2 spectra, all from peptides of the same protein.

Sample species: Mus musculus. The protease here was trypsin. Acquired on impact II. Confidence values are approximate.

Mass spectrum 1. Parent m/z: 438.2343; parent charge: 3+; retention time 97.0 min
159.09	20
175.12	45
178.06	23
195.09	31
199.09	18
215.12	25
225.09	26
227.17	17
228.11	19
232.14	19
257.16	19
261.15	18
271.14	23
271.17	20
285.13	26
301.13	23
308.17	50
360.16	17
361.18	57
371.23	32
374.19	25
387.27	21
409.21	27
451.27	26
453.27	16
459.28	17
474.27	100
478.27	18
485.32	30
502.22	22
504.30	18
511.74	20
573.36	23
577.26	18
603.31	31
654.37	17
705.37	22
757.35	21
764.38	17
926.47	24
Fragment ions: {"y1": 175.12, "b2": 195.09, "y2-NH3": 215.12, "y2": 232.14, "b3": 308.17, "y3": 361.18, "y4": 474.27, "b5-H2O": 504.30, "y5": 603.31}
Match: GHLTISTELEGR, probability 99%

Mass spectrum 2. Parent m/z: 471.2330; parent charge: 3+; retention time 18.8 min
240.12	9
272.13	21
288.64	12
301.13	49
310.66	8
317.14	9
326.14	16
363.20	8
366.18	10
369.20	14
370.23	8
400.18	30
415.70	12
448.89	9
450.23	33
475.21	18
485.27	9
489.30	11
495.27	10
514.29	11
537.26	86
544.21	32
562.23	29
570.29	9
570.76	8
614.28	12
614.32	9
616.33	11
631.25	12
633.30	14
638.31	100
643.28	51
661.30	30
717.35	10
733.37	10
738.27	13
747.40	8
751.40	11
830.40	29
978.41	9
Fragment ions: {"b2": 301.13, "y6-H2O²⁺": 310.66, "y3": 363.20, "y4": 450.23, "y5": 537.26, "b5-H2O": 544.21, "b5": 562.23, "a6": 633.30, "y6": 638.31, "b6-H2O": 643.28, "b6": 661.30, "y7-H2O": 733.37, "y7": 751.40}
Match: HYSSSVITSSSTR, probability 99%

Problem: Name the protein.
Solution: Nidogen-1 (Nid1, P10493).

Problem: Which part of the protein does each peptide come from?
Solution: GHLTISTELEGR (542-553), HYSSSVITSSSTR (573-585).

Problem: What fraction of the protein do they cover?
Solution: They cover 2% of the protein, 25 of its 1245 residues.